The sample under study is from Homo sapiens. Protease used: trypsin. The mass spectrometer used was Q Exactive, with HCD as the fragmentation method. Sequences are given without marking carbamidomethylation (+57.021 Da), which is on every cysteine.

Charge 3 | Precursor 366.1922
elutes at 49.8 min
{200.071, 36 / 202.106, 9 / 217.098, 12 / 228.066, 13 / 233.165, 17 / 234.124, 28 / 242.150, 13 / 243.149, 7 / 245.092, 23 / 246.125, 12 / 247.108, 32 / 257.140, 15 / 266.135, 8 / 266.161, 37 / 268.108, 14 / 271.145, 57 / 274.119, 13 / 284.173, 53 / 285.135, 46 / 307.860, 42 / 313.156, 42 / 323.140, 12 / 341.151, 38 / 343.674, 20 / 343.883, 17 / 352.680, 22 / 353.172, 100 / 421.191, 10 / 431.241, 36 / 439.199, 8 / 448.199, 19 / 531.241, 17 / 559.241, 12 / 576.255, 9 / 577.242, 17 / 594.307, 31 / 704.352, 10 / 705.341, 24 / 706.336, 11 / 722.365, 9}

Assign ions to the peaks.
284.173 → y2
431.241 → y3
594.307 → y4
722.365 → y5
266.161 → y2-H2O
705.341 → y5-NH3
353.172 → y5-NH3(2+)
245.092 → b2-NH3
234.124 → a2
439.199 → internal QYF
448.199 → internal YFH
576.255 → internal QYFH

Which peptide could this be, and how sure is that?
{"NFIQYFHK": "99%"}

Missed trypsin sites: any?
Zero.

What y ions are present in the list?
y2, y3, y4 and y5.

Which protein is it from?
Eukaryotic translation initiation factor 3 subunit L (EIF3L, Q9Y262), residues 54 to 61.

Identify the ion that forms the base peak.
Peak at m/z 353.172, assigned y5-NH3(2+): the last 5 residues (QYFHK), charge 2+ after loss of ammonia.